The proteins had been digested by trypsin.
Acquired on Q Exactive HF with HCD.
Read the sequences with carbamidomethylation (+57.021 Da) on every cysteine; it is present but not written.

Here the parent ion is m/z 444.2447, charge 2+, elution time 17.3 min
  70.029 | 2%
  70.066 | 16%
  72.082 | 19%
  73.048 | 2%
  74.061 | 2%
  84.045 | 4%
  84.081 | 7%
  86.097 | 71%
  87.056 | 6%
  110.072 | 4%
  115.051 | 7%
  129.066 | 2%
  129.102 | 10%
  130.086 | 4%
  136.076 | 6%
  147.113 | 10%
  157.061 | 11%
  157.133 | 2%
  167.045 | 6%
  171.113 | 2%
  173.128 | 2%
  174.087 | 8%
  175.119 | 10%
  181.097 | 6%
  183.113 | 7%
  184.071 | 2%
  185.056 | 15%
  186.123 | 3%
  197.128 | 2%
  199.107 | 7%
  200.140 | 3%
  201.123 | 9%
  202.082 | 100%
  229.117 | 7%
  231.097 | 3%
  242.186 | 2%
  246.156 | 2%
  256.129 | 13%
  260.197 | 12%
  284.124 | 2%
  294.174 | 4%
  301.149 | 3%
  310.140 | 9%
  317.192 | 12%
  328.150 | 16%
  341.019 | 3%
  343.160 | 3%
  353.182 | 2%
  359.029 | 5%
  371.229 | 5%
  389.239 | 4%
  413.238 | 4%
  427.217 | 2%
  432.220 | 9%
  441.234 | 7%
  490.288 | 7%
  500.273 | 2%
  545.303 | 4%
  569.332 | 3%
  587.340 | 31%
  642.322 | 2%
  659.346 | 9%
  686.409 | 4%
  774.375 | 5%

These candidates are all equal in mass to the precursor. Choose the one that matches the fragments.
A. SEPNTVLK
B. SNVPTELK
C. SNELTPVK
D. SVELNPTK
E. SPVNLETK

B
Compare the matched b and y ions: 2 for A, 9 for B, 4 for C, 1 for D and 2 for E.

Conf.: 99%
Ion assignments:
- 147.113: y1
- 260.197: y2
- 389.239: y3
- 490.288: y4
- 587.340: y5
- 294.174: y5++
- 686.409: y6
- 202.082: b2
- 301.149: b3
- 129.102: y1-H2O
- 130.086: y1-NH3
- 242.186: y2-H2O
- 371.229: y3-H2O
- 569.332: y5-H2O
- 184.071: b2-H2O
- 185.056: b2-NH3
- 284.124: b3-NH3
- 174.087: a2
- 171.113: internal-PT-CO
- 181.097: internal-PT-H2O
- 197.128: internal-VP
- 199.107: internal-PT
- 231.097: internal-TE
- 310.140: internal-PTE-H2O
- 328.150: internal-PTE
- 427.217: internal-VPTE
- 441.234: internal-PTEL
- 70.066: imm. P
- 72.082: imm. V
- 74.061: imm. T
- 84.045: imm. E-H2O
- 84.081: imm. K-NH3
- 86.097: imm. L/I
- 87.056: imm. N